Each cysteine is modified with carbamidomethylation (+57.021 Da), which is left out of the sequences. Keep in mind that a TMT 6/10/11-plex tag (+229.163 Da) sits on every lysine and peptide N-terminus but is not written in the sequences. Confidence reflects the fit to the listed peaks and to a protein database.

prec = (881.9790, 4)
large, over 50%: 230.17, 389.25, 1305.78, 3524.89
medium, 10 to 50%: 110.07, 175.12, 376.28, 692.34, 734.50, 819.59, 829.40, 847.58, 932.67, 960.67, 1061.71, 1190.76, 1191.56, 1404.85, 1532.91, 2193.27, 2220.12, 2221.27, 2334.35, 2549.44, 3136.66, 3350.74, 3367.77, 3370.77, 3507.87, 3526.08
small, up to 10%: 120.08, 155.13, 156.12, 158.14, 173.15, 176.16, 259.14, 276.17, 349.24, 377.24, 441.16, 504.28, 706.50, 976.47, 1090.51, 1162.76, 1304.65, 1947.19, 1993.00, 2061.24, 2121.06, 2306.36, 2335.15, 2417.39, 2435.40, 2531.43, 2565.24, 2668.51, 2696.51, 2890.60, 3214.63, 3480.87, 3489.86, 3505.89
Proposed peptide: FKLITEDVQGKNCLTNFHGMDLTR (very high, 99%)
Molecular formula: C147[13C]12H257N38[15N]3O44S2
Mass error: -0.5 ppm
Backbone bonds with an ion: 22 of 23
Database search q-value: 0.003
Protein match: Small ribosomal subunit protein eS1 (RPS3A, P61247)
Location: 84-107
Organism: Homo sapiens
Neutral mass: 3523.887 Da
Stretches of unproven order: G10-K11
Peak annotations: 110.07: imm(H), 120.08: imm(F), 175.12: y(1), 230.17: cleaved tag, 259.14: y(2)-NH3, 276.17: y(2), 349.24: a(1), 377.24: b(1), 389.25: y(3), 441.16: HGMD internal, 504.28: y(4), 692.34: y(6), 706.50: a(2), 734.50: b(2), 819.59: a(3), 829.40: y(7), 847.58: b(3), 932.67: a(4), 960.67: b(4), 976.47: y(8), 1061.71: b(5), 1090.51: y(9), 1162.76: a(6), 1190.76: b(6), 1191.56: y(10), 1304.65: y(11), 1305.78: b(7), 1404.85: b(8), 1532.91: b(9), 1947.19: b(11), 1993.00: y(15), 2061.24: b(12), 2121.06: y(16), 2193.27: a(13), 2220.12: y(17), 2221.27: b(13), 2306.36: a(14), 2334.35: b(14), 2335.15: y(18), 2417.39: b(15)-H2O, 2435.40: b(15), 2531.43: b(16)-H2O, 2549.44: b(16), 2565.24: y(20), 2668.51: a(17), 2696.51: b(17), 2890.60: b(19), 3136.66: b(21), 3524.89: parent

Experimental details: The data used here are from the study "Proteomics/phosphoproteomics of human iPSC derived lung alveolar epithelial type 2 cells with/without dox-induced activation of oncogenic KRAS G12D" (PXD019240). Taxon: Homo sapiens. Sample conditions: strain: iPSC line with NKX2-1 GFP and SFTPC tdTomato reporters; material: iPSC-derived alveolar epithelial type 2 cells; genotype: doxycycline-inducible KRAS G12D in AAVS1; extract: whole proteome; tmt mix: doxycycline vs vehicle. For digestion, trypsin was used. MS instrument: Q Exactive HF-X. The peak lists were processed by MaxQuant, which moves fragments of known charge to their 1+ m/z.